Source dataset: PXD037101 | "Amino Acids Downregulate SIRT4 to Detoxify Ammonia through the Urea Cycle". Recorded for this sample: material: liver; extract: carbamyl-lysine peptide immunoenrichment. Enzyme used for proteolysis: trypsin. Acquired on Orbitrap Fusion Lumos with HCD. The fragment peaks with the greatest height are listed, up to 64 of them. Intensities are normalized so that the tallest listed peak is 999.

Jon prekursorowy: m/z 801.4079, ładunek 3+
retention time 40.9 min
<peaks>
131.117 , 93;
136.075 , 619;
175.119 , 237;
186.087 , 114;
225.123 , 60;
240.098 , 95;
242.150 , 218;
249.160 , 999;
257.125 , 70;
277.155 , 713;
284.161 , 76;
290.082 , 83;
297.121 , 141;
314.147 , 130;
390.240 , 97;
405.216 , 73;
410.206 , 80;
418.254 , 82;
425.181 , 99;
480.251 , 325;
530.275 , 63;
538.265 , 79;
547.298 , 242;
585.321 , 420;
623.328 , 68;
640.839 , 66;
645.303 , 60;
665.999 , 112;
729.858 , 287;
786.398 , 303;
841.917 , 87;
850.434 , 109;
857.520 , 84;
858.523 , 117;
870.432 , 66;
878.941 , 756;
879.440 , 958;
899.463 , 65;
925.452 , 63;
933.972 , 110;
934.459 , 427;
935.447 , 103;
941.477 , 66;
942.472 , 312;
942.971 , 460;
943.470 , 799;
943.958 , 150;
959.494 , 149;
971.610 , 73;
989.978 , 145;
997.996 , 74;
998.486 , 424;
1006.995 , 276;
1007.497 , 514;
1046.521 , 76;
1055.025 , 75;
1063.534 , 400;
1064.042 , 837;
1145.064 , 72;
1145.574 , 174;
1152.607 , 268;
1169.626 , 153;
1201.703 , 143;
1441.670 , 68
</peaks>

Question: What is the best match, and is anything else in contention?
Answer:
1) LYLQQGQLC(+57.02)EPLPSLDESRR [0.99]

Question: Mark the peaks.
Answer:
136.075 → immonium Y
175.119 → y1
186.087 → int QG
242.150 → int LQ
249.160 → a2
257.125 → int QQ
277.155 → b2
290.082 → int C(+57.02)E
314.147 → int QQG
390.240 → b3
405.216 → int YLQ
418.254 → y3
480.251 → y8²⁺
530.275 → y4-NH3
547.298 → y4
585.321 → y10²⁺
640.839 → y11-H2O²⁺
645.303 → y5-NH3
729.858 → y12²⁺
786.398 → y13²⁺
841.917 → y14-NH3²⁺
850.434 → y14²⁺
870.432 → y15-NH3²⁺
878.941 → y15²⁺
879.440 → y15²⁺ isotope
933.972 → y16-H2O²⁺
934.459 → y16-NH3²⁺
941.477 → y8-H2O
942.472 → y8-NH3
942.971 → y16²⁺
943.470 → y16²⁺ isotope
959.494 → y8
997.996 → y17-H2O²⁺
998.486 → y17-NH3²⁺
1006.995 → y17²⁺
1007.497 → y17²⁺ isotope
1055.025 → y18-NH3²⁺
1063.534 → y18²⁺
1064.042 → y18²⁺ isotope
1145.064 → y19²⁺
1145.574 → y19²⁺ isotope
1152.607 → y10-NH3
1169.626 → y10
1441.670 → y12-NH3